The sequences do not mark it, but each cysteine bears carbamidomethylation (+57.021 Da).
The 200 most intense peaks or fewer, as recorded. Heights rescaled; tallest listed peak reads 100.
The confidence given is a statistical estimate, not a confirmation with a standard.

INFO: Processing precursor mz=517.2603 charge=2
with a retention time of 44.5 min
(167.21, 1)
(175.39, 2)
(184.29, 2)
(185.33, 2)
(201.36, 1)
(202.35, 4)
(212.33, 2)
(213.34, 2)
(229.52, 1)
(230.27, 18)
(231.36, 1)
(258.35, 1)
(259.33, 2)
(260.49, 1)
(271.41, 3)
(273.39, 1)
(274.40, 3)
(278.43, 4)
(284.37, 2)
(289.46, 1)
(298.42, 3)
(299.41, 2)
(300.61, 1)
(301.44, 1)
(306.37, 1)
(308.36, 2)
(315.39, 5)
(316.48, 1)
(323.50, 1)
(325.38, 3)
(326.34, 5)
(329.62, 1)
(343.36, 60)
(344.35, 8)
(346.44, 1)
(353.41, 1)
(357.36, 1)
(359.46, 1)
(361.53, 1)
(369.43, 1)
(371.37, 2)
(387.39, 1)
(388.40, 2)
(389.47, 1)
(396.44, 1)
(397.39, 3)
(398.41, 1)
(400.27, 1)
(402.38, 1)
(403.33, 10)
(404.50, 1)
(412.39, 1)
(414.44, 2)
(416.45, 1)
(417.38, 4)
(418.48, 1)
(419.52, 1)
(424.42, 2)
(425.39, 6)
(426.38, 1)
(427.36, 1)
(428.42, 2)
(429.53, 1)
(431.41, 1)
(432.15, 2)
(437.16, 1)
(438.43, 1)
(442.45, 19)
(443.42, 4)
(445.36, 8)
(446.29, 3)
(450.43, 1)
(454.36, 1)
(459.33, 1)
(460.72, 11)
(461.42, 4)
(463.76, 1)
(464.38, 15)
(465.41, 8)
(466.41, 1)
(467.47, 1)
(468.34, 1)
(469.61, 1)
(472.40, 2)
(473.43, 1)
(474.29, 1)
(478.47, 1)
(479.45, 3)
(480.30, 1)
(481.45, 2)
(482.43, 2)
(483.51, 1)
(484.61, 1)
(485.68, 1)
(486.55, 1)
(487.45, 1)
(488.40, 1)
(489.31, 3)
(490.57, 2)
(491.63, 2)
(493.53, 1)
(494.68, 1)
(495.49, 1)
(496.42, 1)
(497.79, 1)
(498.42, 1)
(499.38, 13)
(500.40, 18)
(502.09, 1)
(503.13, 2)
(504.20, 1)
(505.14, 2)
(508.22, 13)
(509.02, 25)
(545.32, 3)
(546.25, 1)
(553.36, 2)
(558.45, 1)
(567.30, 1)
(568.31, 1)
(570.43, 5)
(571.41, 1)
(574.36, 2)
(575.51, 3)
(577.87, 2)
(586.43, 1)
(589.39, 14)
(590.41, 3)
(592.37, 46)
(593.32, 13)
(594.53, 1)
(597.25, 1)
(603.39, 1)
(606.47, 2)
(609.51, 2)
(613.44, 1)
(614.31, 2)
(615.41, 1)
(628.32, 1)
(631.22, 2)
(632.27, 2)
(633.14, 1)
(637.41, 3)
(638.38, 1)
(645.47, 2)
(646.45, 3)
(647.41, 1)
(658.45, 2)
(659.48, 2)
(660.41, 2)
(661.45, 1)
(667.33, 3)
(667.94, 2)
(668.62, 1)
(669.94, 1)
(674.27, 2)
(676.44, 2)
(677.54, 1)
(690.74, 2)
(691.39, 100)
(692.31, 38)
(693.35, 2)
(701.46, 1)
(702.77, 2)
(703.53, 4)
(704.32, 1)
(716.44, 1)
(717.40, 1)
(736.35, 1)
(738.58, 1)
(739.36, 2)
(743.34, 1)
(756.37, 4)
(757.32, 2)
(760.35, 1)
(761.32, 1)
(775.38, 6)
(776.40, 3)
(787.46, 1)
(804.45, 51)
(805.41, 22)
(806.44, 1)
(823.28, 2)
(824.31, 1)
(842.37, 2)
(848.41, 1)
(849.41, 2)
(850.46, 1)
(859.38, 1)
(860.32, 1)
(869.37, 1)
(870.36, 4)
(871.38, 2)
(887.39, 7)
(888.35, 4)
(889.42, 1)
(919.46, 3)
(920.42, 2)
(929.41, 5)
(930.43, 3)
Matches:
  NDIVQWMK (99%)
Mods: none; Cleavages seen: 7 of 7; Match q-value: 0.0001; Protein match: Alpha-amylase (CHLRE_08g362450v5, A0A2K3DGK5); Location: 455-462; Taxon: Chlamydomonas reinhardtii; Measured neutral mass: 1032.506 Da; Order taken from the database: none
Assigned peaks: 278.43 is y2, 464.38 is y3, 592.37 is y4, 691.39 is y5, 804.45 is y6, 460.72 is y7++, 230.27 is b2, 343.36 is b3, 442.45 is b4, 570.43 is b5, 756.37 is b6, 887.39 is b7, 325.38 is b3-H2O, 326.34 is b3-NH3, 425.39 is b4-NH3, 315.39 is a3, 508.22 is p-H2O++, 426.38 is b4-NH3 13C, 443.42 is b4 13C, 571.41 is b5 13C, 593.32 is y4 13C, 692.31 is y5 13C, 757.32 is b6 13C, 805.41 is y6 13C, 888.35 is b7 13C

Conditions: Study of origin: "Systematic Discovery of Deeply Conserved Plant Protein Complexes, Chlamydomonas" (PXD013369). The sample was sourced from Chlamydomonas reinhardtii. Recorded for this sample: run type: fraction series; material: whole cells; fraction: 50. Digestion: trypsin. Fragmented by CID. Expect fragment mass errors of up to 0.5 m/z.